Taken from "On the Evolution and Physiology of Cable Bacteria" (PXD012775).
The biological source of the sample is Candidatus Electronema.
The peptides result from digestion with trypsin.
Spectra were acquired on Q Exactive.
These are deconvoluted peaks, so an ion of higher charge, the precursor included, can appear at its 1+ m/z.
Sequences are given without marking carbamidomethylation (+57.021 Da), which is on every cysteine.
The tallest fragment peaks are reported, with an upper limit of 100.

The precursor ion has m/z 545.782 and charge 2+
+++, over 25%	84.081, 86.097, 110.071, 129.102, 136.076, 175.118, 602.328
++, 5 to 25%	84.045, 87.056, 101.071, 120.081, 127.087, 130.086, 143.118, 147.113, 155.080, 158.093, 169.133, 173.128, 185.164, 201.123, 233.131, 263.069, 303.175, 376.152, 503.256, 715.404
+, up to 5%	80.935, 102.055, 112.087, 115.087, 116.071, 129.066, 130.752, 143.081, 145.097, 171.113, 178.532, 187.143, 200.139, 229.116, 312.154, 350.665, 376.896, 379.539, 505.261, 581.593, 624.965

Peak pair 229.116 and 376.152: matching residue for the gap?
The peaks are 147.036 apart, matching methionine (M) with oxidation with residue mass 147.035.

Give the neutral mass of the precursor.
1089.549 Da [(m/z − 1.00728) × 2].

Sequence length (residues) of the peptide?
9 residues in total.

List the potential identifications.
1. LDM(ox)IVAEQR, 99%

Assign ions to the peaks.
[(84.045, "Imm-E-H2O"), (86.097, "Imm-L/I"), (101.071, "Imm-Q"), (102.055, "Imm-E"), (112.087, "Imm-R-NH3"), (143.118, "int. VA-CO"), (158.093, "y1-NH3"), (171.113, "int. VA"), (175.118, "y1"), (201.123, "a2"), (229.116, "b2"), (263.069, "int. DM(ox)"), (303.175, "y2"), (312.154, "b3-CH4SO"), (376.152, "b3"), (503.256, "y4"), (602.328, "y5"), (715.404, "y6")]